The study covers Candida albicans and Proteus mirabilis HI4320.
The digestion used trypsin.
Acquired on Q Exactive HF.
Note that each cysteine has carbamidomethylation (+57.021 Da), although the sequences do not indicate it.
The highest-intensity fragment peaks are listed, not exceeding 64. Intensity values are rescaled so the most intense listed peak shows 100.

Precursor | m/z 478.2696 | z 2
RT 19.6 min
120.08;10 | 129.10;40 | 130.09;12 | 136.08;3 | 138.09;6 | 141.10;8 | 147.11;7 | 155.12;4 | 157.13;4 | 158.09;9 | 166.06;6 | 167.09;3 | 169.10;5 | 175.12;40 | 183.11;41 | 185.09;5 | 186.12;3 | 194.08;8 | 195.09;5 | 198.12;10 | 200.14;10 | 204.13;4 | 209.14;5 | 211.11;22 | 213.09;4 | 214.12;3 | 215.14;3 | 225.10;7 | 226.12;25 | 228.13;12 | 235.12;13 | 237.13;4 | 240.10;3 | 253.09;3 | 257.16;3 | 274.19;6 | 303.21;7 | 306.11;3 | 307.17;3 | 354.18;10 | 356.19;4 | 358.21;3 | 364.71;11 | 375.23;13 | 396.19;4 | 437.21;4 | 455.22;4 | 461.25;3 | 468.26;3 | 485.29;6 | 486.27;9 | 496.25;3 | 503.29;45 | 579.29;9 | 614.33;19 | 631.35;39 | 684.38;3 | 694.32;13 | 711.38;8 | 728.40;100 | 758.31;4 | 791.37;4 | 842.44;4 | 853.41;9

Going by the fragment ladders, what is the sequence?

The neutral mass of the precursor (m/z 478.2696, 2+) is 954.525 Da.

y series read C-terminus first; origin at water plus a proton (19.018):
y1 175.12: +156.10 = R
y2 274.19: +99.07 = V
y3 375.23: +101.04 = T
y4 503.29: +128.06 = Q
y5 631.35: +128.06 = Q
y6 728.40: +97.05 = P
y7 842.44: +114.04 = N
Intact peptide (MH+) less the final y ion: 113.09 = L/I

The peptide matched here is LNPQQTVR; its mass is calculated as 954.525 Da. Caveat: nothing in these steps tells L from I.

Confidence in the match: 0.99
What each peak is:
728.40  y6
503.29  y4
175.12  y1
631.35  y5
226.12  PQ internal
211.11  b2-NH3
614.33  y5-NH3
375.23  y3
228.13  b2
364.71  y6++
354.18  PQQ internal
198.12  PQ-CO internal
200.14  a2
486.27  y4-NH3
158.09  y1-NH3
711.38  y6-NH3
485.29  y4-H2O
274.19  y2
455.22  PQQT internal
842.44  y7
356.19  y6-NH3++
257.16  y2-NH3
358.21  y3-NH3
307.17  b3-H2O